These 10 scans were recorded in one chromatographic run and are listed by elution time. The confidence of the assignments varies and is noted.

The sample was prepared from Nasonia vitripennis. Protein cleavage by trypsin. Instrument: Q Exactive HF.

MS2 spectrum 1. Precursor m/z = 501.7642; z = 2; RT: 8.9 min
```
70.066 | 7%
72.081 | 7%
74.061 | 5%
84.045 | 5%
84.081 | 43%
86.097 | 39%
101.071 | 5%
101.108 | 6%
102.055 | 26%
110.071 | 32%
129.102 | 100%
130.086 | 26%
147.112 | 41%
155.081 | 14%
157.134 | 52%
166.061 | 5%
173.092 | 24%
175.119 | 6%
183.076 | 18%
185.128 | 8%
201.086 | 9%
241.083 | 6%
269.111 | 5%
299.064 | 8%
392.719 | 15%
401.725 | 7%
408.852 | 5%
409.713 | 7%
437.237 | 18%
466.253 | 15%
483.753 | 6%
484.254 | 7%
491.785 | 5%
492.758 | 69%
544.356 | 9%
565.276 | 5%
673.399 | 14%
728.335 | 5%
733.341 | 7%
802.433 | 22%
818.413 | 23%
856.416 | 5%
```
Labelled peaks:
imm. E-H2O: 84.045
imm. K-NH3: 84.081
imm. L/I: 86.097
imm. Q: 101.071
imm. K: 101.108
a1+: 102.055
y1-H2O+: 129.102
y1-NH3+: 130.086
y1+: 147.112
a2+: 173.092
b2-H2O+: 183.076
b2+: 201.086
y6-H2O++: 392.719
y6++: 401.725
y7++: 437.237
precursor-H2O++: 492.758
y4+: 544.356
y5+: 673.399
y6+: 802.433
b7+: 856.416
Peptide: EAEEQRLK
Conf.: probable
Other candidates: none
Precursor error: -0.3 ppm
Explained intensity: 68%
Cleavages seen: 5 of 7
Precursor neutral mass: 1001.514 Da
Stretches of unproven order: Q5-L7

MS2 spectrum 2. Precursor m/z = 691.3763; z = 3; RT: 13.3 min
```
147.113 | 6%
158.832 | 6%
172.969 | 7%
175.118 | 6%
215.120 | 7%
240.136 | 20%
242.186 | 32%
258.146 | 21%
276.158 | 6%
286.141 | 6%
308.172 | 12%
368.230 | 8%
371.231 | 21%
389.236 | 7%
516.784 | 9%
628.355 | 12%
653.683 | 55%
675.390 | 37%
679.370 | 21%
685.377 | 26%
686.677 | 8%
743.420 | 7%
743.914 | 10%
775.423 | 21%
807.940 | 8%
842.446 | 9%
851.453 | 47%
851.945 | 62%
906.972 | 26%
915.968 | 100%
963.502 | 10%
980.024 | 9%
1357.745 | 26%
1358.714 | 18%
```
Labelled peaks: -
Peptide: unknown
Precursor neutral mass: 2071.107 Da

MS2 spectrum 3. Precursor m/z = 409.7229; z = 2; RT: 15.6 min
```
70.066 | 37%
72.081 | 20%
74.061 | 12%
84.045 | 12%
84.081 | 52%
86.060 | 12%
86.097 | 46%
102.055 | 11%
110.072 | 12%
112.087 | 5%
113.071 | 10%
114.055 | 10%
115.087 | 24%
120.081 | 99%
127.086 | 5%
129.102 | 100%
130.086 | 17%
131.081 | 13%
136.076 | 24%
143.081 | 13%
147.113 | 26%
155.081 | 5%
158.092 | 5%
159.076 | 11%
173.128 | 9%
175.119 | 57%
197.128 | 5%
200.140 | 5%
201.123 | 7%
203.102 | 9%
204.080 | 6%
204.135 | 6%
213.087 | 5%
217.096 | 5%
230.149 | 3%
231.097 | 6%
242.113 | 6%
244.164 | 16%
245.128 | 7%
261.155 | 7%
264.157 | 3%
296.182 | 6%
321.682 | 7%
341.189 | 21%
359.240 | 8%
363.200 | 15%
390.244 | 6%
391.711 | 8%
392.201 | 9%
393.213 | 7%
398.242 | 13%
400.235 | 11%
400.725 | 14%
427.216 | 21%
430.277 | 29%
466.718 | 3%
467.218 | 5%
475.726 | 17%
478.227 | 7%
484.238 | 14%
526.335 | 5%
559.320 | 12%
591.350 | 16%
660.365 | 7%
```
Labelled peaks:
imm. T: 74.061
imm. E-H2O: 84.045
imm. L/I: 86.097
imm. E: 102.055
imm. R-NH3: 112.087
a2+: 131.081
y1-NH3+: 158.092
b2+: 159.076
y1+: 175.119
b3-H2O+: 242.113
y6-H2O++: 321.682
y3+: 359.240
y4+: 430.277
y5+: 559.320
y6+: 660.365
Peptide: GTTEAALR
Conf.: probable
Other candidates: none
Precursor error: +2.3 ppm
Explained intensity: 24%
Cleavages seen: 5 of 7
Source protein: Serpin domain-containing protein (A0A7M6UNT5)
Precursor neutral mass: 817.431 Da
Stretches of unproven order: G1-T2, A6-L7

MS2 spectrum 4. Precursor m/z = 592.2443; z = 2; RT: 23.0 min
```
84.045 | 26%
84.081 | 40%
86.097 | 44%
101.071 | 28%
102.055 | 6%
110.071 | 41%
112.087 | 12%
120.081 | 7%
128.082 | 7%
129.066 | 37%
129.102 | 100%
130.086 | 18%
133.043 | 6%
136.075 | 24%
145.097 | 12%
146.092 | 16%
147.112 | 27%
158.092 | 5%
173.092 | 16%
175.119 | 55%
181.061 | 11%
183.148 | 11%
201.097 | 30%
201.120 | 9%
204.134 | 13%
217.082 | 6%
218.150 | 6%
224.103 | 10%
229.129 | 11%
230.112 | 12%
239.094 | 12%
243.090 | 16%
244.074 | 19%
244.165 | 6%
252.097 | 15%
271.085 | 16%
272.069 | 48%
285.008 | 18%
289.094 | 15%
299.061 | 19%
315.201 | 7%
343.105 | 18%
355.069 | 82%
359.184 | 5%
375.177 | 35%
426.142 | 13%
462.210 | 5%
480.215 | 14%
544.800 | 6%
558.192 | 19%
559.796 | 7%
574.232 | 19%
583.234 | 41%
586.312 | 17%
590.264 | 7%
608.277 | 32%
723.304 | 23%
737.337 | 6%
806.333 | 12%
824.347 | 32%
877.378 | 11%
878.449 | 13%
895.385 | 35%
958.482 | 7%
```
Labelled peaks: -
Peptide: no confident match
Precursor neutral mass: 1182.474 Da

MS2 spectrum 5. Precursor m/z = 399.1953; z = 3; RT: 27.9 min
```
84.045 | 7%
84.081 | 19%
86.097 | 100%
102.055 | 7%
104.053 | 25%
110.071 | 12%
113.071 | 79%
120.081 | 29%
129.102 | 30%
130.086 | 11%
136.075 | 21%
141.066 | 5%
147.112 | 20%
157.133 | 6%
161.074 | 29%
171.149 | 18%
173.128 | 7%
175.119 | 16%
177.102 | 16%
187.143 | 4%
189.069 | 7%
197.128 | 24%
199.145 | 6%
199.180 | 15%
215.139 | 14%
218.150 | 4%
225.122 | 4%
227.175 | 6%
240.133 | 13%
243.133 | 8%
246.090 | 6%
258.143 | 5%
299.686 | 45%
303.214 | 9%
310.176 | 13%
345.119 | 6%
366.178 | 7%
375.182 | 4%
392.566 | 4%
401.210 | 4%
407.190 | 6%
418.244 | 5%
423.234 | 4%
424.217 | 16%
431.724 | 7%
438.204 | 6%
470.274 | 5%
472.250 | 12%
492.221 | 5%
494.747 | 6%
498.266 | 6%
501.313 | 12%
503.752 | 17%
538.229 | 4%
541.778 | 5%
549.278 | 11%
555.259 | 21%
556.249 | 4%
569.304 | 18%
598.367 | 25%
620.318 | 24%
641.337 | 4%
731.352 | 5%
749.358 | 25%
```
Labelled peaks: -
Peptide: no reliable match
Precursor neutral mass: 1194.564 Da
Part of the spectrum fits: GMGSIEAMDRK (3+, m/z 398.86): y1+ 147.112, b2+ 189.069, b3+ 246.090, y2+ 303.214, y3+ 418.244, y4+ 549.278, y5+ 620.318, y6+ 749.358

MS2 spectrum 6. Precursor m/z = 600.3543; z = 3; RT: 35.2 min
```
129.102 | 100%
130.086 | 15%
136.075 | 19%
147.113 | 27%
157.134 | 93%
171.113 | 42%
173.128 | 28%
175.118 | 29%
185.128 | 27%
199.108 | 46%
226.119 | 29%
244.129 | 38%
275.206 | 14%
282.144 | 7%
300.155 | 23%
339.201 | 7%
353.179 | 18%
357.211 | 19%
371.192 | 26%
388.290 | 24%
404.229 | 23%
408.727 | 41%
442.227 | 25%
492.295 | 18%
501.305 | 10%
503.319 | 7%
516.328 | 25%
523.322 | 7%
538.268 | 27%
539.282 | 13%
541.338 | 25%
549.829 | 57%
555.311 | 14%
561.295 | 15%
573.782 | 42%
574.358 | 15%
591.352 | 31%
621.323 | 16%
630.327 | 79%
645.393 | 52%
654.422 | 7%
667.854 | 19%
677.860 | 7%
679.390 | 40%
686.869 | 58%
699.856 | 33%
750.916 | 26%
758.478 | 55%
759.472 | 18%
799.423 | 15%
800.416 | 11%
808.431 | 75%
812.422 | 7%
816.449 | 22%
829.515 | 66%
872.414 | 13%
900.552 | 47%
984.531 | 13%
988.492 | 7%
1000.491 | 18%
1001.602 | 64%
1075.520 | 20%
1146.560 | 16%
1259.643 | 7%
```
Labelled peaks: -
Peptide: none found
Precursor neutral mass: 1798.041 Da
Part of the spectrum fits: AIDKLLASGDHYVNKR (3+, m/z 600.66): y1+ 175.118, b2+ 185.128, b3+ 300.155, y4+ 516.328, b5+ 541.338, b6+ 654.422, y5+ 679.390, y6+ 816.449, b10+ 984.531, y8+ 988.492, y10+ 1146.560, y11+ 1259.643

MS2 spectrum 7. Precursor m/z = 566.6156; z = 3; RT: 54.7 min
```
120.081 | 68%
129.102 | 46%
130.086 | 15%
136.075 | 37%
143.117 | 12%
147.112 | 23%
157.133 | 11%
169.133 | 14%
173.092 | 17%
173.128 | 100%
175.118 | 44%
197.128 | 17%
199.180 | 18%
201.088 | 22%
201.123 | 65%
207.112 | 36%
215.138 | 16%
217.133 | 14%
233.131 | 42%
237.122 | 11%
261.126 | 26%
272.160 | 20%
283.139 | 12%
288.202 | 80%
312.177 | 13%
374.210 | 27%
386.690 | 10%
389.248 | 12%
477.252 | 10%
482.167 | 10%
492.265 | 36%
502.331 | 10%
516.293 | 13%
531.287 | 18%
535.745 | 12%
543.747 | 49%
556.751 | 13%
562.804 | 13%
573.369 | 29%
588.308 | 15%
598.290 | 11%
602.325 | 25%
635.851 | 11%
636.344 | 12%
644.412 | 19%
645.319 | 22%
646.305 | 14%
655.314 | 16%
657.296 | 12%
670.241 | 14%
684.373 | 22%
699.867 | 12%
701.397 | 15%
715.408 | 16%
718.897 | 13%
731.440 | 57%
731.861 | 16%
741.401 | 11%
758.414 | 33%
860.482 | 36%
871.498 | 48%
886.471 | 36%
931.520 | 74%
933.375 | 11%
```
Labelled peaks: -
Peptide: unidentified
Precursor neutral mass: 1696.825 Da
Part of the spectrum fits: SLAESAALTLR (2+, m/z 566.32): y1+ 175.118, b2+ 201.123, b3+ 272.160, y2+ 288.202, y3+ 389.248, y4+ 502.331, y5+ 573.369, y6+ 644.412, y7+ 731.440, y8+ 860.482, y9+ 931.520

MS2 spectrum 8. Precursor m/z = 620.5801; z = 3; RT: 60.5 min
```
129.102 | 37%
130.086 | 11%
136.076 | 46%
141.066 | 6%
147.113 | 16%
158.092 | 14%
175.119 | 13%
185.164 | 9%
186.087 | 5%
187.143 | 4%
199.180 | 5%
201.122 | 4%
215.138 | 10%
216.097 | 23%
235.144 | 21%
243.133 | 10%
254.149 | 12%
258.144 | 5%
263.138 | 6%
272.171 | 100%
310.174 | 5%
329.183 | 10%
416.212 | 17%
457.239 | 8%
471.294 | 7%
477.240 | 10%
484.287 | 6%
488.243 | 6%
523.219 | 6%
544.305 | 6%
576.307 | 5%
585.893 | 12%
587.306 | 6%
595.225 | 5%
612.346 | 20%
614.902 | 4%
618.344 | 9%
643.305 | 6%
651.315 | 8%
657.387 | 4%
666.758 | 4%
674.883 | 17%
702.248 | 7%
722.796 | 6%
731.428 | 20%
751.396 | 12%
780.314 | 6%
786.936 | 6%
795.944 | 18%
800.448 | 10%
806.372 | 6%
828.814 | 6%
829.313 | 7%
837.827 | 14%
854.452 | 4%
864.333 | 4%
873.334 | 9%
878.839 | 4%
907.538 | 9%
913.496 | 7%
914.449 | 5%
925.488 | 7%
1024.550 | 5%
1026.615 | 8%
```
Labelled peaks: -
Peptide: no confident match
Precursor neutral mass: 1858.718 Da

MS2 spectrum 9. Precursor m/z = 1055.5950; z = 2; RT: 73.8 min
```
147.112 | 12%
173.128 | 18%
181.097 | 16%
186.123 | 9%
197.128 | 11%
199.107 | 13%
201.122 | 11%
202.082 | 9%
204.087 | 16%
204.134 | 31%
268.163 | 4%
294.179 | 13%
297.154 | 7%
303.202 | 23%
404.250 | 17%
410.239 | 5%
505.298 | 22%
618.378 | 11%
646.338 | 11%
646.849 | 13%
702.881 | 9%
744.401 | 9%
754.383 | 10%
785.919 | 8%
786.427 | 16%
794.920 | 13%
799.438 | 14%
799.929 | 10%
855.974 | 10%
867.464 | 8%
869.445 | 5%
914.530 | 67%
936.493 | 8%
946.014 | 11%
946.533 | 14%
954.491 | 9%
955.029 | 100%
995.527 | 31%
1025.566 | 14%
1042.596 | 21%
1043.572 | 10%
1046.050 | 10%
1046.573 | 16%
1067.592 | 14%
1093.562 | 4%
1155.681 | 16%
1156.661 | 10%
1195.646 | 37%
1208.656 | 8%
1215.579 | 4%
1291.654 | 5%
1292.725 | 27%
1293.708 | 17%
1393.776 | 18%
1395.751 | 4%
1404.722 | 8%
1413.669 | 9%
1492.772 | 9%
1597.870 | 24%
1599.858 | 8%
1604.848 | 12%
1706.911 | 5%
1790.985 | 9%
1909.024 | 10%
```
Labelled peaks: -
Peptide: not identified
Precursor neutral mass: 2109.175 Da
Part of the spectrum fits: SIPTLGFTHLQPAQLTTVGK (2+, m/z 1055.09): y1+ 147.112, b2+ 201.122, y2+ 204.134, y3+ 303.202, y4+ 404.250, y5+ 505.298, y6+ 618.378, y9+ 914.530, y10+ 1042.596, b10+ 1067.592, b11+ 1195.646, y12+ 1292.725, y13+ 1393.776, y15+ 1597.870

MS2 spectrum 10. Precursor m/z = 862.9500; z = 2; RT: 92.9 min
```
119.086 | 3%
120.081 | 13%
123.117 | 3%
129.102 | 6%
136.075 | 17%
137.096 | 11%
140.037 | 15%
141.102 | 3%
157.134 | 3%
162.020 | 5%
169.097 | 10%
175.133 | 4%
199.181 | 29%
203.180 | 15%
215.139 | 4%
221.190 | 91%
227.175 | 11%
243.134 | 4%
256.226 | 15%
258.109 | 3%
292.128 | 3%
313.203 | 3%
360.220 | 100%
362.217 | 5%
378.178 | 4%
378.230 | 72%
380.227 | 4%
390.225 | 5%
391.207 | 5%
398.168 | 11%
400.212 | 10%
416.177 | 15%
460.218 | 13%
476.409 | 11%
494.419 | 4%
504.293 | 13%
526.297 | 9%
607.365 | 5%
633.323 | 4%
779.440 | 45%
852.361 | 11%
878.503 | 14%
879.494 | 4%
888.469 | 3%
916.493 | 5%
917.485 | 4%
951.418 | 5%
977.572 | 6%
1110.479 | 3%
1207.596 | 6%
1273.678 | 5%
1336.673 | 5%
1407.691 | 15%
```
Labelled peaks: -
Peptide: unidentified
Precursor neutral mass: 1723.885 Da